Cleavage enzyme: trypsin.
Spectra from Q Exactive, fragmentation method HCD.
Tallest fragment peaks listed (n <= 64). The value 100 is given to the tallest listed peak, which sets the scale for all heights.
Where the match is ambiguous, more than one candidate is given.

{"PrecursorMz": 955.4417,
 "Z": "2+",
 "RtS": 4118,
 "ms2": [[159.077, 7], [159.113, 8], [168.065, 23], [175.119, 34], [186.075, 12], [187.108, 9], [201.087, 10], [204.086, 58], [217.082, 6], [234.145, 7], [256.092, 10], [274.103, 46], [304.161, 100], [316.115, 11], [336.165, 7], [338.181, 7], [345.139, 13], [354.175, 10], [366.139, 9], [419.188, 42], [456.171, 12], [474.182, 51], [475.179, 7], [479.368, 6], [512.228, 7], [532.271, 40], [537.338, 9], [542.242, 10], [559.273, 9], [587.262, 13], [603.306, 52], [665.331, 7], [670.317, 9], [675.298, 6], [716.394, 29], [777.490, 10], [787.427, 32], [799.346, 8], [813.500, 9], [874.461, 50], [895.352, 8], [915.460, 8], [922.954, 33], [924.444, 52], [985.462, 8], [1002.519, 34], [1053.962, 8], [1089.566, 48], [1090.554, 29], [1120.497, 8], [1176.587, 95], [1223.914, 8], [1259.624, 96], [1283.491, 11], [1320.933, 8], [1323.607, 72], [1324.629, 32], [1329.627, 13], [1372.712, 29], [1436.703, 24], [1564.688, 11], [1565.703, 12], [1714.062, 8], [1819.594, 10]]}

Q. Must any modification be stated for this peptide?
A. Yes, it has oxidation on M7.

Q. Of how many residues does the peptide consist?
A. 18 residues long.

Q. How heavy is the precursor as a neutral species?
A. M = (m/z − 1.00728) × 2 = 1908.869 Da.

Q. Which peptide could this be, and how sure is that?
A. ASDAEIM[Oxidation]SSQSALALDER (secure)

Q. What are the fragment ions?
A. 159.077 -> b2; 175.119 -> y1; 201.087 -> int AE; 256.092 -> b3-H2O; 274.103 -> b3; 304.161 -> y2; 316.115 -> int DAE; 345.139 -> b4; 419.188 -> y3; 456.171 -> b5-H2O; 474.182 -> b5; 532.271 -> y4; 559.273 -> a6; 587.262 -> b6; 603.306 -> y5; 716.394 -> y6; 787.427 -> y7; 874.461 -> y8; 1002.519 -> y9; 1176.587 -> y11; 1259.624 -> y12-CH4SO; 1323.607 -> y12; 1372.712 -> y13-CH4SO; 1436.703 -> y13